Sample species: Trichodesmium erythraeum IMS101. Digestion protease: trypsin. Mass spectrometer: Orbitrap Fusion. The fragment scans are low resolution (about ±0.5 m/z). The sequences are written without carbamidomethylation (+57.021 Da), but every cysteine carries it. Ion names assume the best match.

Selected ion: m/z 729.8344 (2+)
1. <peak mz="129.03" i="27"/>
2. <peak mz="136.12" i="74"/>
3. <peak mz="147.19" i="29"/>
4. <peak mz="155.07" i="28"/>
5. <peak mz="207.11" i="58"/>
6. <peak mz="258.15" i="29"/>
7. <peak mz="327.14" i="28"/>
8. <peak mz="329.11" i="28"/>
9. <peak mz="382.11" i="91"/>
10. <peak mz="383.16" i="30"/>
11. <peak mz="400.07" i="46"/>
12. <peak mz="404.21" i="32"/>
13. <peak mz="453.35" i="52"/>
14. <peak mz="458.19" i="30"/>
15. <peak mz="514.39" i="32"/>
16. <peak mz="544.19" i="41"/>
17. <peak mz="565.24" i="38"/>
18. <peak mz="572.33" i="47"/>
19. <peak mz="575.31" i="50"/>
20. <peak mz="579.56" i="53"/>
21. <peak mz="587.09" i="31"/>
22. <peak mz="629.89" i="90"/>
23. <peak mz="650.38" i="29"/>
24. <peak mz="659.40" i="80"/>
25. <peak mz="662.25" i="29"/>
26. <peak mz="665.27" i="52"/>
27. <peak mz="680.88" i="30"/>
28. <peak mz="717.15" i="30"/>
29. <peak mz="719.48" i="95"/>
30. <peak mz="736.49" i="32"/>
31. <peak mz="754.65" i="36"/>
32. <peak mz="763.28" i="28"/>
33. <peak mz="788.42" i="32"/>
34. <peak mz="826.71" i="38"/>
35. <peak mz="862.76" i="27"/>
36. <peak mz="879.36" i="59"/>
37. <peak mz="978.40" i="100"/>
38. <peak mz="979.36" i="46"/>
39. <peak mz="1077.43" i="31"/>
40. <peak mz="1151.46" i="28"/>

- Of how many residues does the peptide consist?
  Residue count: 12.

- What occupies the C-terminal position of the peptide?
  Lysine, symbol K.

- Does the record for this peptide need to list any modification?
  Yes. Present: oxidation on M3.

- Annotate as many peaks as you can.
  147.19 is y1 +K | 650.38 is y5 | 879.36 is y7 +ND | 978.40 is y8 +V | 1077.43 is y9 +V | 382.11 is b3 +YAM[Oxidation] | 129.03 is y1-H2O | 258.15 is y2-H2O | 207.11 is a2 | 383.16 is b3 13C | 979.36 is y8 13C

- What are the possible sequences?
  YAM[Oxidation]VVNDCTIEK
Chance of being right: 0.99

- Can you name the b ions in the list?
  b3.

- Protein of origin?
  Glutathione-dependent peroxiredoxin (Tery_0162, Q11A18), residues 133 to 144.